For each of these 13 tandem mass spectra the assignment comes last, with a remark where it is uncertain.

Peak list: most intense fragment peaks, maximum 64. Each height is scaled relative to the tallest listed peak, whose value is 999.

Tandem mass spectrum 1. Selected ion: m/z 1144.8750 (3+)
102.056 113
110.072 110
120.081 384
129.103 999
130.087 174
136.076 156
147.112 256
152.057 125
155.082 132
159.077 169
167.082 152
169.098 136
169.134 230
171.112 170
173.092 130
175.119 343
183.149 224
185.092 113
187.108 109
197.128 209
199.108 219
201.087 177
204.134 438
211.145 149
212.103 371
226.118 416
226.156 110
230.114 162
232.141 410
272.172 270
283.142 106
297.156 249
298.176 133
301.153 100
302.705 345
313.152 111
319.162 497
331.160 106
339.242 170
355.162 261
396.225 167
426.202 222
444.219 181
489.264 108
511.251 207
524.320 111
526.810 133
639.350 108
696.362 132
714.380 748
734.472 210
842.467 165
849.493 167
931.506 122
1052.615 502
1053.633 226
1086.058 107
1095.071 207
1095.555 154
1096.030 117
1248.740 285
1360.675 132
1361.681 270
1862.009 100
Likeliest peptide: unassigned

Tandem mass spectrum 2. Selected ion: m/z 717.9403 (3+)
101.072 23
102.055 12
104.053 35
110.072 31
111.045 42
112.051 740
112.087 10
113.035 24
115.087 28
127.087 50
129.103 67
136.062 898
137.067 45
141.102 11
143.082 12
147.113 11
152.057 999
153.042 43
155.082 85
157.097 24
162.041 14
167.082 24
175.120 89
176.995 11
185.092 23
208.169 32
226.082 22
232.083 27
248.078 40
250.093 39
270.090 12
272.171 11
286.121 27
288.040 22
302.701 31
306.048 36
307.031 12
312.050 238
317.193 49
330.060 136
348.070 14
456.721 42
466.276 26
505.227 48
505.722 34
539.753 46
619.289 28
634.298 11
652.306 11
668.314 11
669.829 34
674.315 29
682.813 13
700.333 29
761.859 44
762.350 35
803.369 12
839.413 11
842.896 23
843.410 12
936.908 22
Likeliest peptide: not identified

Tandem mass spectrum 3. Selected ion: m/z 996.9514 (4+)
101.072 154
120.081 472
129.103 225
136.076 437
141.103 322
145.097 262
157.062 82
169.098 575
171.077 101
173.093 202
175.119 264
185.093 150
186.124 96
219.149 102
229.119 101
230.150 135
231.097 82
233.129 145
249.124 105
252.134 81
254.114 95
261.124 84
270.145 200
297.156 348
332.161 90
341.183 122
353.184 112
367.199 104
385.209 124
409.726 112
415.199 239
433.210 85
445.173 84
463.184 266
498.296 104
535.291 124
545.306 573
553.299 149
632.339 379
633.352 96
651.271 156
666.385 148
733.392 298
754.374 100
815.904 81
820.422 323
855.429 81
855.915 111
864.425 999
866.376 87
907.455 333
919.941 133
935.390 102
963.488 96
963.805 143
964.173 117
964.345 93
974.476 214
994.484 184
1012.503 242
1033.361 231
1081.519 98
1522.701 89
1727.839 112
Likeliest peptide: unassigned

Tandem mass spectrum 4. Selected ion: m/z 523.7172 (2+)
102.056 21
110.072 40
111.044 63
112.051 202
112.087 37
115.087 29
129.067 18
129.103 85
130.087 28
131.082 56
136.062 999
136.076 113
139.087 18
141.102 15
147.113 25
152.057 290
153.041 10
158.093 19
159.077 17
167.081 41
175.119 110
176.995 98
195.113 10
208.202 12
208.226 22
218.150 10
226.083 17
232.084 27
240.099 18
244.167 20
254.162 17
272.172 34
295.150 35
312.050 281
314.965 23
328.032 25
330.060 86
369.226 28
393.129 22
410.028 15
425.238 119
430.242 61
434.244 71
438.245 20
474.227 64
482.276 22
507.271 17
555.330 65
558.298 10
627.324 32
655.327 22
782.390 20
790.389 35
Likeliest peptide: no confident match

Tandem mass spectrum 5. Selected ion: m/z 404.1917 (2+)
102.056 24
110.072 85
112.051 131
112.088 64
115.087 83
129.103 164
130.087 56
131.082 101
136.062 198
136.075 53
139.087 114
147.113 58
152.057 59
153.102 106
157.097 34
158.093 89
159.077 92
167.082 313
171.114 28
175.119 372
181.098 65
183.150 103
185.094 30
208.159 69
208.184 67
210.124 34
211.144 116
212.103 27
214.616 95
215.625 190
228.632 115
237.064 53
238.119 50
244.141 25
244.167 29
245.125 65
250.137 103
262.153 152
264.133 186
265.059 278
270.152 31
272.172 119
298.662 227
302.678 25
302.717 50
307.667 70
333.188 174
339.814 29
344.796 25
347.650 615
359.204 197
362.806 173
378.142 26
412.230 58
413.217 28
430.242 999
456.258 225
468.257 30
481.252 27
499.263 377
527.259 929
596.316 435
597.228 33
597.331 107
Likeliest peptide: LPS[+79.9663]PASR
ID confidence: 0.95
Chemical formula: C31H55N10O13P | Order not fixed by the main ion series: none
Matched peaks:
imm R-NH3	112.088
AS-CO internal	131.082
y1-NH3	158.093
AS internal	159.077
y1	175.119
a2	183.150
b2	211.144
y4++	215.625
PS[+79.9663]-CO internal	237.064
y2-H2O	244.141
y2-NH3	245.125
y5-H3PO4++	250.137
y2	262.153
PS[+79.9663] internal	265.059
y6-H3PO4++	298.662
y3	333.188
y6++	347.650
b3	378.142
y4-H2O	412.230
y4-NH3	413.217
y4	430.242
y5-H3PO4	499.263
y6-H3PO4	596.316

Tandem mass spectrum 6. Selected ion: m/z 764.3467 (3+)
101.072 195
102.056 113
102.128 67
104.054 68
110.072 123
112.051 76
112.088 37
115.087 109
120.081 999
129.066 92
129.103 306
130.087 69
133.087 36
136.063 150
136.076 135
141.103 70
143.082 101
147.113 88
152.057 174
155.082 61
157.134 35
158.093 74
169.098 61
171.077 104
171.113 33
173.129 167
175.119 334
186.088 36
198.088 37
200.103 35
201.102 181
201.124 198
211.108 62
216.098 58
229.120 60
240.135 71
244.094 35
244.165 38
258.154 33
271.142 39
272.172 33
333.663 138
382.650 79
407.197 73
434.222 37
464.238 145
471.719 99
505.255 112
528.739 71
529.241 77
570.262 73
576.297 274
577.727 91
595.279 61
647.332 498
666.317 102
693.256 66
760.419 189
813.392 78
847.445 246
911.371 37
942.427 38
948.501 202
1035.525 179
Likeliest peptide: unassigned

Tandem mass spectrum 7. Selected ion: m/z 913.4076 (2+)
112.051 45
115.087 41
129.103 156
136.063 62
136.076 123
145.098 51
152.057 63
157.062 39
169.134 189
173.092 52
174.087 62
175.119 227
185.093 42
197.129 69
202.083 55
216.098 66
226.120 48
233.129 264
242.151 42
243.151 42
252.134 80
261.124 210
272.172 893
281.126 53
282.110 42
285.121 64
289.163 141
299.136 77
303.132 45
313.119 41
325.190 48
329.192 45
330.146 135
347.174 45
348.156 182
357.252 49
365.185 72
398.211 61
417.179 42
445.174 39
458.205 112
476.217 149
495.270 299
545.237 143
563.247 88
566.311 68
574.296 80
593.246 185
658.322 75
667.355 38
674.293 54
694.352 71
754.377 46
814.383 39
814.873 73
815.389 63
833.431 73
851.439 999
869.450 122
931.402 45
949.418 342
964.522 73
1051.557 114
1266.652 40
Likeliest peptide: no confident match

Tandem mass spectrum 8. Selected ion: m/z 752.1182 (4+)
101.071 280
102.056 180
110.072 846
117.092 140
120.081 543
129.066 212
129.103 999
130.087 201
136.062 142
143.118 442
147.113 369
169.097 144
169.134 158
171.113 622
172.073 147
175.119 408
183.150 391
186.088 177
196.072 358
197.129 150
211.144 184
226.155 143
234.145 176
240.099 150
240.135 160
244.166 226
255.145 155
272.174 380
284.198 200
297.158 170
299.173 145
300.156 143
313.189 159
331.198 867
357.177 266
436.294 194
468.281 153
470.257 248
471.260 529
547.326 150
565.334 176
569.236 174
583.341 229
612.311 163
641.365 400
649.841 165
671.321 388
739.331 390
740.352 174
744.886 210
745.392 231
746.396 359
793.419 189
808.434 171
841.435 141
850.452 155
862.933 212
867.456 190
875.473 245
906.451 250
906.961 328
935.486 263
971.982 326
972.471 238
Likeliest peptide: LGLDAILGQSS[+79.9663]TAVSNTDGKTSPVGSHSPK isolated at M+1
ID confidence: 0.90
Chemical formula: C123H207N36O49P | Order not fixed by the main ion series: L1-G2, D4-A5, L7-S22, P23-V24, G25-H27
Matched peaks:
imm Q	101.071
imm H	110.072
y1-H2O	129.103
y1-NH3	130.087
a2	143.118
y1	147.113
b2	171.113
y2-H2O	226.155
y2	244.166
b3	284.198
LGQ internal	299.173
LDA internal	300.156
y3-H2O	313.189
y3	331.198
GLDA internal	357.177
b5	470.257
b6-H2O	565.334
b6	583.341
y6	612.311
y8	808.434

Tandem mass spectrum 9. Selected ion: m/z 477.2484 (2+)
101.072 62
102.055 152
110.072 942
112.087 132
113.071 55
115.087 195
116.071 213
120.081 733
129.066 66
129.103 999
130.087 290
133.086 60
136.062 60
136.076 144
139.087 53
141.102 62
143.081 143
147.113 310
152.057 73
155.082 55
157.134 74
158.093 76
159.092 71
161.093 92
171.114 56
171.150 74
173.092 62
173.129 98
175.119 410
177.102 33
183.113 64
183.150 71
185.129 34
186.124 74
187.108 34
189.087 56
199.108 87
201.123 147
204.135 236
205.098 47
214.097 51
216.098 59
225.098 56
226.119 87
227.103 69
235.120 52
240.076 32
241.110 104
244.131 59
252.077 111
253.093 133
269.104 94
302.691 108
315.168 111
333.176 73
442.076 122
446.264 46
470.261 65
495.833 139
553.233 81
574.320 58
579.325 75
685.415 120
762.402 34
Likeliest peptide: none found

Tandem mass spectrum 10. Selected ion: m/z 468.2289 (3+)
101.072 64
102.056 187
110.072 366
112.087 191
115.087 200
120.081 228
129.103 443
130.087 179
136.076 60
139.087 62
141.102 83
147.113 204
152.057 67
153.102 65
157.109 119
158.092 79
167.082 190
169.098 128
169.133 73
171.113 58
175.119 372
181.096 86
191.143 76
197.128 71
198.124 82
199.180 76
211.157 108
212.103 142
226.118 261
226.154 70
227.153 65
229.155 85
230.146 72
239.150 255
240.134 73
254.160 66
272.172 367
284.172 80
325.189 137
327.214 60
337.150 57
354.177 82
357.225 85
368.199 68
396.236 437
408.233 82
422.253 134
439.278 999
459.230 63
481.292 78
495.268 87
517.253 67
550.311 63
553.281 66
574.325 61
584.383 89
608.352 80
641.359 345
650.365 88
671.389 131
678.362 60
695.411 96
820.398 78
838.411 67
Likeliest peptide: APGVEERWDSEK
ID confidence: 0.25
Matched peaks:
imm E	102.056
imm R-NH3	112.087
y1-H2O	129.103
y1-NH3	130.087
a2	141.102
y1	147.113
b2	169.098
a3	198.124
b3	226.118
b4	325.189
y6	820.398

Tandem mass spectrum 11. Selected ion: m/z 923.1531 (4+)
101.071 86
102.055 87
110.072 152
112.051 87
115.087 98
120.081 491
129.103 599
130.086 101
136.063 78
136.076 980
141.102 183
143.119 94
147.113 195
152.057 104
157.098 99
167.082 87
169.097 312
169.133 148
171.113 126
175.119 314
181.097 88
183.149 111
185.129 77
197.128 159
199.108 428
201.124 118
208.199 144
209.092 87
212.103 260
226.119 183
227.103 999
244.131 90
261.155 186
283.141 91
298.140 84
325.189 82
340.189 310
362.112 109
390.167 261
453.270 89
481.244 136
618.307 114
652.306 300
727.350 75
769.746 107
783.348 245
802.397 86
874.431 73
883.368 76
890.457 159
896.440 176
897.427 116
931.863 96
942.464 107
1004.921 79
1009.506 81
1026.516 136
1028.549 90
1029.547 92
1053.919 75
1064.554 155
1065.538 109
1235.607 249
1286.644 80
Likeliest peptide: unidentified

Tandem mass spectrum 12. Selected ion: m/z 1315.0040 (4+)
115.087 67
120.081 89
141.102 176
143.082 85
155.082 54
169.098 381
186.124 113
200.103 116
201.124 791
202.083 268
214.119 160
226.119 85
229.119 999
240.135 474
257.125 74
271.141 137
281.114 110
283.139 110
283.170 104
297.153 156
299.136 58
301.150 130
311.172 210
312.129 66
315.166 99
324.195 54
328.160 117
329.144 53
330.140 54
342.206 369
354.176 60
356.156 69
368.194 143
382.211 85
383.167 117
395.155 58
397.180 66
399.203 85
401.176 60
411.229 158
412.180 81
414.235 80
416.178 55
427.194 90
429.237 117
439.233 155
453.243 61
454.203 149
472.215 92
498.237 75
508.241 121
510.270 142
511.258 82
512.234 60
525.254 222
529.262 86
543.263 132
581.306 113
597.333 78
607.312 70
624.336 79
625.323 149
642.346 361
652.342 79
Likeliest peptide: no peptide assigned

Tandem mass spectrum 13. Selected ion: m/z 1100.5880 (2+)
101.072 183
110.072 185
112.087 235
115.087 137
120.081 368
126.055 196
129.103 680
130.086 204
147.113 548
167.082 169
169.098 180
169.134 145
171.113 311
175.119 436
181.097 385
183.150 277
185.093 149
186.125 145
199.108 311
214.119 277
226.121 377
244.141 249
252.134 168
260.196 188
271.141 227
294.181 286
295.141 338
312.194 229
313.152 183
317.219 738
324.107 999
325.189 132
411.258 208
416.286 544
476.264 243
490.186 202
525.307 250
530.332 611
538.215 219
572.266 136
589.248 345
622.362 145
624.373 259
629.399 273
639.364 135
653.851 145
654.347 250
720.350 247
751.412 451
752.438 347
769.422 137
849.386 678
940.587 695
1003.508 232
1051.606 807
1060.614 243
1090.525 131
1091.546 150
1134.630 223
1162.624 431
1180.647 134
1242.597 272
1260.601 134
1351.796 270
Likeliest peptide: unassigned

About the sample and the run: The origin of the sample is Neurospora crassa. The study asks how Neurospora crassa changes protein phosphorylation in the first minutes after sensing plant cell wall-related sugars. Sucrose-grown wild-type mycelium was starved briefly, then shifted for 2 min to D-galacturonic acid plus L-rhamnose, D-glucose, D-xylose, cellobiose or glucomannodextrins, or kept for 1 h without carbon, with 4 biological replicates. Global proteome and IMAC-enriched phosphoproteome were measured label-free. Digestion enzyme: trypsin. MS/MS acquired on Q Exactive.